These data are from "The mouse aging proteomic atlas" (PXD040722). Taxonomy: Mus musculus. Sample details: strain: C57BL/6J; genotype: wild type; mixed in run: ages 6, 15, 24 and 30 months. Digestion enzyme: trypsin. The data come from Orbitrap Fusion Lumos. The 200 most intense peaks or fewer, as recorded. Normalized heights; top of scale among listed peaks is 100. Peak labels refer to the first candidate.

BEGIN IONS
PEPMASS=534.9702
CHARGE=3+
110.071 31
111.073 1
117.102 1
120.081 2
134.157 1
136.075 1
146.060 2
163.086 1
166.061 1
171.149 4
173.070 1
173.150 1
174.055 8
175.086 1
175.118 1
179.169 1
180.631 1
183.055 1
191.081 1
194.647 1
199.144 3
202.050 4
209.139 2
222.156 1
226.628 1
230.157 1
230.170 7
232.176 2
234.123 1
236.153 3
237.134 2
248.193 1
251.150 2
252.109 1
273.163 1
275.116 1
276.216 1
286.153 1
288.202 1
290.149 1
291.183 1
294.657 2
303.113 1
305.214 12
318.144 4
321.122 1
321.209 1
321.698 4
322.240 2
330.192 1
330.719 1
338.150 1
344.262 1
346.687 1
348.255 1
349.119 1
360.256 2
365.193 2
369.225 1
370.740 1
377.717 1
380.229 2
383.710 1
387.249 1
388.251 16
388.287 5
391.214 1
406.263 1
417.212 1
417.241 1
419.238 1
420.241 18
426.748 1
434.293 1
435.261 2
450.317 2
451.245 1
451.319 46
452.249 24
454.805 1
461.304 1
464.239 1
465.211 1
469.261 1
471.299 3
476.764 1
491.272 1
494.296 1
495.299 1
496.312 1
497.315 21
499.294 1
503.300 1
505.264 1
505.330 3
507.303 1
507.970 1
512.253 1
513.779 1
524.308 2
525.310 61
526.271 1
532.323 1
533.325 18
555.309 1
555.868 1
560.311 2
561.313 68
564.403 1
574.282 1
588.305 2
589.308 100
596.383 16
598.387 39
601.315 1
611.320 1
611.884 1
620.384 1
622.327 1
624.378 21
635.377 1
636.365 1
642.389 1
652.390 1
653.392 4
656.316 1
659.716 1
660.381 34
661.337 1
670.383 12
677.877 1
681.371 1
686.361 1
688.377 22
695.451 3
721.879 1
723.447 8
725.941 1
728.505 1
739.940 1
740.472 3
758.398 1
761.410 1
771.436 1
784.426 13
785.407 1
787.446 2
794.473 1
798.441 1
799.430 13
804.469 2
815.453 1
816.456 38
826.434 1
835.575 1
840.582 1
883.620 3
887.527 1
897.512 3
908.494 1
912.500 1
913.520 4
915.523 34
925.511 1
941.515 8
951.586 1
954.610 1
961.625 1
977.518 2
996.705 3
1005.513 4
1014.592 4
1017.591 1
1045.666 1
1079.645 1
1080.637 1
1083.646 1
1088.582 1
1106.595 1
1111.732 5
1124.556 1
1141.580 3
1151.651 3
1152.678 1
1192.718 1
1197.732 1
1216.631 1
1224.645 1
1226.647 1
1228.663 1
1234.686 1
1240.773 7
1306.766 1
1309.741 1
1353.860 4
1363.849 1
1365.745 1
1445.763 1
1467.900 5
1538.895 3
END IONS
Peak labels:
Imm-H: 110.071
Imm-H isotope: 111.073
Imm-F: 120.081
reporter ion: 134.157
int(VV-CO): 171.149
int(VV): 199.144
int(HV-CO): 209.139
int(HV): 237.134
b2-H2O++: 286.153
int(VW(+31.99)-CO): 290.149
y2-NH3++: 291.183
intact tag: 305.214
int(VW(+31.99)): 318.144
int(VVW(+31.99)): 417.212
y1-NH3: 434.293
y1: 451.319
b1: 452.249
int(VW(+31.99)F): 465.211
b2-CH4SO: 525.310
a2: 561.313
b2: 589.308
y2: 598.387
b3-CH4SO: 624.378
a3: 660.381
b3: 688.377
b4-CH4SO: 723.447
b4: 787.446
y3-H2O: 798.441
y3-NH3: 799.430
y3: 816.456
y4-H2O: 897.512
y4: 915.523
b5-CH4SO: 941.515
a5: 977.518
b5: 1005.513
y5: 1014.592
b6-CH4SO: 1088.582
y6: 1151.651
First choice: (+304.21)-M(+15.99)HVVW(+31.99)FK(+304.21) (confidence 0.90)
Modified residues: a TMTpro tag on the N-terminus, oxidation on M1, dioxidation on W5 and a TMTpro tag on K7; Molecular formula: C63[13C]14H117N13[15N]4O17S; Precursor mass error: +0.2 ppm; Share of listed intensity explained: 66%; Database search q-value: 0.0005; Taxon: Mus musculus; Precursor neutral mass: 1601.889 Da